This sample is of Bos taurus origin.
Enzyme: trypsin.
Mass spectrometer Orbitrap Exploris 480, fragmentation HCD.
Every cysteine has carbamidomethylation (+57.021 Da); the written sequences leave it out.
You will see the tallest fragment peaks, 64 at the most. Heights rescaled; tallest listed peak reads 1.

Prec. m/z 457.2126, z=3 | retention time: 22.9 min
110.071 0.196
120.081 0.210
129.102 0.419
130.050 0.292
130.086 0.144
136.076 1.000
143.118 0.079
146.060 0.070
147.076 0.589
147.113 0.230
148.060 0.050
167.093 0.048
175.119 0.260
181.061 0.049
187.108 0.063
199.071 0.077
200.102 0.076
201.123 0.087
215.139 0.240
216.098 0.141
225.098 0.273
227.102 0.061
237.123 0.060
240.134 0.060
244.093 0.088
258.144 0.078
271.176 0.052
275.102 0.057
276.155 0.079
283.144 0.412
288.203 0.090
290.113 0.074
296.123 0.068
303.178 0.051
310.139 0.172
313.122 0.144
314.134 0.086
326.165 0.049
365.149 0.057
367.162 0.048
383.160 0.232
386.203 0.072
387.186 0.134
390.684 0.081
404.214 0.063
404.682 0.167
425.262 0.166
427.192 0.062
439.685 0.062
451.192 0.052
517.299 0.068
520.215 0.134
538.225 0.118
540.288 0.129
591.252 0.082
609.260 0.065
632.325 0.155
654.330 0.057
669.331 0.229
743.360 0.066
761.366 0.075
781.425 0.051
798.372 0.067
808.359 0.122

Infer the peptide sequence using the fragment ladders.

The 3+ precursor at m/z 457.2126 corresponds to a neutral mass of 1368.616 Da.

y-ion ladder, read starting at the C-terminus, from H2O plus a proton (19.018):
y1 147.113: +128.095 = K
y2 276.155: +129.042 = E
y3 404.214: +128.059 = Q
y4 517.299: +113.085 = L/I
y5 632.325: +115.026 = D
y6 761.366: +129.041 = E
Remainder from the last y ion to MH+: 608.26 = a stretch that the mass alone does not identify

b series, N-terminal residue first, counted from a proton (1.007):
b2 225.098: +224.091 = a mass that would fit H + S
b4 451.192: +226.094 = a mass that would fit E + P
b5 538.225: +87.033 = S
b6 609.260: +71.035 = A

The steps fix (224.091 Da)(226.094 Da)SAEDLQEK, where a mass stands for residues that they leave open. Each L may be isoleucine.

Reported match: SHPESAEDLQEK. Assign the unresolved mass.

- SH: calculated 224.091, observed 224.091
- PE: calculated 226.095, observed 226.094
Peptide mass: 1368.616 Da (calculated).

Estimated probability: 0.99
Fragment ions: imm(H) (110.071), y1-H2O (129.102), y1-NH3 (130.086), y1 (147.113), b2 (225.098), y2-H2O (258.144), y2 (276.155), int PES-H2O (296.123), int PES (314.134), y3-H2O (386.203), y3-NH3 (387.186), y3 (404.214), b4 (451.192), y4 (517.299), b5-H2O (520.215), b5 (538.225), b6-H2O (591.252), b6 (609.260), y5 (632.325), y6-H2O (743.360), y6 (761.366)